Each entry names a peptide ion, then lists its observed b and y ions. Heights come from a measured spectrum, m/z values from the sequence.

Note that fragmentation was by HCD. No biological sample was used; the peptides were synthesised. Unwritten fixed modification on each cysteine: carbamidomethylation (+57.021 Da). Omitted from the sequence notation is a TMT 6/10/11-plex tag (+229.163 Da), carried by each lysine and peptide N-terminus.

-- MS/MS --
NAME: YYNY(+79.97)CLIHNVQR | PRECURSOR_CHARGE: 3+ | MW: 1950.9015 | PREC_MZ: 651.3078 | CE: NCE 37
peak_mz	Height	ion
175.119	719	y1
303.178	70	y2
327.178	529	y5++
383.720	50	y6++
393.234	180	b1
402.246	150	y3
516.289	509	y4
556.297	260	b2
653.348	999	y5
670.340	569	b3
766.432	390	y6
775.839	90	b9++
780.345	50	y11++
879.516	90	y7
913.369	260	b4
1039.547	60	y8
1073.400	200	b5
1186.484	140	b6
1299.568	90	b7

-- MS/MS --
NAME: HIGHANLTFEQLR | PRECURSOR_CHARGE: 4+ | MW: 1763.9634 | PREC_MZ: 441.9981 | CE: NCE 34
peak_mz	Height	ion
175.119	180	y1
184.118	20	b1++
287.163	120	b6+++
288.203	90	y2
337.700	360	b4++
346.690	10	y5++
358.540	30	b8+++
367.229	140	b1
373.219	280	b5++
416.262	320	y3
430.240	999	b6++
480.313	50	b2
486.782	190	b7++
537.335	90	b3
545.304	260	y4
674.394	40	b4
675.362	20	b10++
692.373	210	y5
745.431	20	b5
793.420	30	y6

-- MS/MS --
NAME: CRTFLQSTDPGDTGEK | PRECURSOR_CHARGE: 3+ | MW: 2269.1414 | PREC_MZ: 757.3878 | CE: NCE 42
peak_mz	Height	ion
273.655	218	b2++
324.178	141	b3++
332.197	38	y4++
376.276	999	y1
390.201	474	b1
397.713	218	b4++
454.255	115	b5++
505.318	243	y2
518.284	230	b6++
546.302	179	b2
561.800	51	b7++
562.340	589	y3
612.324	307	b8++
647.350	90	b3
663.387	602	y4
669.837	166	b9++
794.418	179	b4
835.436	295	y6
907.502	192	b5
932.489	295	y7
1035.561	77	b6
1338.667	77	b9

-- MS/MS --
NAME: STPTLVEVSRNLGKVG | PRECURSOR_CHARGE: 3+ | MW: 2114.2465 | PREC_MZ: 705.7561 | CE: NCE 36
peak_mz	Height	ion
317.202	400	b1
418.250	599	b2
579.861	999	y9++
589.387	599	y4
616.350	200	b4
650.377	400	b10++
702.471	200	y5
729.434	599	b5
816.514	400	y6
828.503	400	b6
849.509	799	y14++
900.033	400	y15++
957.545	599	b7

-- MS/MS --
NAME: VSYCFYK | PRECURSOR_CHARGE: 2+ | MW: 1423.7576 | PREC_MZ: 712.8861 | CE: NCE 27
peak_mz	Height	ion
329.239	999	b1
376.276	420	y1
416.271	340	b2
423.723	10	y4++
539.339	180	y2
579.334	180	b3
686.407	150	y3
739.365	120	b4
846.438	150	y4
886.433	80	b5
1009.501	90	y5
1049.496	70	b6
1096.533	310	y6

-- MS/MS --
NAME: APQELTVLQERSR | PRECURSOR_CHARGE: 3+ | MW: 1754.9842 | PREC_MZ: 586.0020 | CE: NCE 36
peak_mz	Height	ion
175.119	363	y1
209.630	363	y3++
262.151	91	y2
301.207	454	b1
394.722	91	y6++
418.252	91	y3
526.319	272	b3
551.322	272	y9++
655.361	818	b4
675.353	182	y5
728.399	999	y12++
747.927	91	b11++
768.445	272	b5
788.437	182	y6
791.444	182	b12++
869.493	272	b6
968.561	91	b7

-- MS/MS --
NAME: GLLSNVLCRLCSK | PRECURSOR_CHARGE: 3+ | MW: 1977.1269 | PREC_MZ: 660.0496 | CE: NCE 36
peak_mz	Height	ion
287.192	303	b1
312.173	81	y3++
368.715	20	y4++
376.276	353	y1
400.276	525	b2
446.765	121	y5++
463.308	575	y2
513.360	394	b3
526.781	71	y6++
583.323	111	y7++
600.392	232	b4
621.863	363	b9++
623.338	919	y3
632.857	101	y8++
678.405	50	b10++
689.878	141	y9++
714.435	999	b5
733.394	474	y10++
736.422	787	y4
758.420	121	b11++
789.937	596	y11++
801.937	111	b12++
813.503	858	b6
846.479	353	y12++
892.524	40	y5
926.587	535	b7
1052.554	50	y6
1086.618	91	b8
1165.638	71	y7
1378.750	30	y9
1465.782	81	y10

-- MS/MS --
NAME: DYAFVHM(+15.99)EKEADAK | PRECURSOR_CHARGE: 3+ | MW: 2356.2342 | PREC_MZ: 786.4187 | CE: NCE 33
peak_mz	Height	ion
345.197	307	b1
376.276	384	y1
447.313	999	y2
508.260	154	b2
560.342	230	y6++
562.340	154	y3
579.298	307	b3
624.864	230	y7++
633.377	154	y4
698.381	230	y8++
726.366	461	b4
762.419	154	y5
766.911	154	y9++
798.418	154	b9++
825.434	384	b5
955.972	230	b12++
962.493	154	b6